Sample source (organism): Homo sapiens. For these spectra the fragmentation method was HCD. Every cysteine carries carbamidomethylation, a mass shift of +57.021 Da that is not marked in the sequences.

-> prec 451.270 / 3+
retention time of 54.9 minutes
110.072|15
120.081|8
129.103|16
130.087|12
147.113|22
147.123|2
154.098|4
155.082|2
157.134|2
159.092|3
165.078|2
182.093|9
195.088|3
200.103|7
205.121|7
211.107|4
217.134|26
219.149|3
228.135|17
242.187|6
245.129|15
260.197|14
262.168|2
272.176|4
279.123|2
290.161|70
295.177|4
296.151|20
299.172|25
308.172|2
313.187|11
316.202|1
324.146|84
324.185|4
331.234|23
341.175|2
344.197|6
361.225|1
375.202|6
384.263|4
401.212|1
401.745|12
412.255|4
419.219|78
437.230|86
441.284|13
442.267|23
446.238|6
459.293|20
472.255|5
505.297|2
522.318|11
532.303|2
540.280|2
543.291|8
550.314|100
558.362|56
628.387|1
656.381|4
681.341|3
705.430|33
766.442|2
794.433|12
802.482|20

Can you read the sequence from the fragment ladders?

The precursor has m/z 451.270 and charge 3+, which gives a neutral mass of 1350.788 Da.

With water plus a proton (19.018) as the starting point, the y ladder from the C-terminus reads:
y1 147.113: +128.095 = K
y2 260.197: +113.084 = L/I
y3 331.234: +71.037 = A
y4 459.293: +128.059 = Q
y5 558.362: +99.069 = V
y6 705.430: +147.068 = F
y7 802.482: +97.052 = P
Interval from the last y ion to the full peptide (MH+): 549.31 = an unassigned stretch

b series, N-terminal end first, starting from the mass of a proton (1.007):
b2 324.146: +323.139 = maybe H + W; order not shown
b3 437.230: +113.084 = L/I
b4 550.314: +113.084 = L/I
b6 794.433: +244.119 = maybe F + P, or L/I + M; order not shown

Together the steps give {323.139}LLPFVQALK, with each open stretch written as its mass. Mass does not tell L from I, so L stands for either.

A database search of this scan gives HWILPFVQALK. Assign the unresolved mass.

323.139 = HW (calculated 323.138)
Calculated mass 1350.781 Da; observed 1350.788 Da.

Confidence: high
Fragment assignments: b4 (550.314); b3 (437.230); b2 (324.146); b3-H2O (419.219); y5 (558.362); y6 (705.430); internal PF-CO (217.134); internal VQA (299.172); y3 (331.234); y4-NH3 (442.267); y1 (147.113); y4 (459.293); y7 (802.482); a2 (296.151); internal VQ (228.135); y1-H2O (129.103); H immonium (110.072); internal PF (245.129); y2 (260.197); y4-H2O (441.284); y7^2 (401.745); b6 (794.433); y1-NH3 (130.087); a4 (522.318); internal QAL (313.187); internal PFVQA (543.291); F immonium (120.081); internal QA (200.103); internal PFV (344.197); internal FVQ (375.202); internal FVQA (446.238); y2-H2O (242.187); internal PFVQ (472.255); internal PFVQAL (656.381); internal VQAL (412.255); b5^2 (324.185); W immonium (159.092); b4-H2O (532.303); a6 (766.442)